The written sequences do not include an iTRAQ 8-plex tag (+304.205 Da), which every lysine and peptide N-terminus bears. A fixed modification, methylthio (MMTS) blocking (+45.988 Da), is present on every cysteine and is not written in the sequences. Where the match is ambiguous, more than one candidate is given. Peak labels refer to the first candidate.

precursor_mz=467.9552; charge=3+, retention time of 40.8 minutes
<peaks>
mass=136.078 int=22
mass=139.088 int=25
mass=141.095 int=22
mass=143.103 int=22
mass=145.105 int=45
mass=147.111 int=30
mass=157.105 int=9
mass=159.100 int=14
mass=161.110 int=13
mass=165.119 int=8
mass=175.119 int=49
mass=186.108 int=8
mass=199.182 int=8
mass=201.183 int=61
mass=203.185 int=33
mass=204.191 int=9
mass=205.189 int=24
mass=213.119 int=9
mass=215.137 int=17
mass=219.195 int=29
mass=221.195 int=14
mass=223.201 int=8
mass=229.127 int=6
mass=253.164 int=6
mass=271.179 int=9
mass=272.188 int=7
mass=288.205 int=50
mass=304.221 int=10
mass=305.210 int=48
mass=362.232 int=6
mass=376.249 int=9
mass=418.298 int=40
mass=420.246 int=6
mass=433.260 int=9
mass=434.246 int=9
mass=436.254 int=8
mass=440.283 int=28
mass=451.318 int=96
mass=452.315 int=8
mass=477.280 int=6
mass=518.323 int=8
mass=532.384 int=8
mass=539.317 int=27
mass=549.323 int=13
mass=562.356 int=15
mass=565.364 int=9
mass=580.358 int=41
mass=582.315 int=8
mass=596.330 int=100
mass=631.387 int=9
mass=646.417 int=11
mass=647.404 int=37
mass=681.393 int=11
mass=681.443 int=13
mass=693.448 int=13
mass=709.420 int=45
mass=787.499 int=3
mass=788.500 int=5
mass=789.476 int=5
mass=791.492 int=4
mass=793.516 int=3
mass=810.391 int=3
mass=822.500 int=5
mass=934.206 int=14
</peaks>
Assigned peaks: 596.330 [b3]; 451.318 [y1]; 305.210 [tag ion]; 709.420 [b4]; 580.358 [y2]; 440.283 [a1]; 539.317 [b2]; 136.078 [imm. Y]; 562.356 [y2-18]; 693.448 [y3]; 822.500 [b5]
Assignment: YAGLLEK - fairly confident, 90%
Modified residues: only the fixed ones | Molecular formula: C51[13C]14H108N14[15N]2O17 | Theoretical neutral mass: 1400.8489 Da | Mass error: -3.6 ppm | Explained intensity: 35% | Bonds covered: 5 of 6 | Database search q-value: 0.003 | Protein: Platelet-activating factor acetylhydrolase IB subunit beta (PAFAH1B1, P43034) | Position in protein: 47-53 | Species: Homo sapiens | Observed mass: 1400.844 Da | Stretches of unproven order: Y1-A2

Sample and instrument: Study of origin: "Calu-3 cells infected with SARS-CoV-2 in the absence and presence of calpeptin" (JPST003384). Source species: Homo sapiens. Experimental condition: strain: Calu-3; material: cells. Protease used: trypsin. For these measurements the instrument was TripleTOF 5600.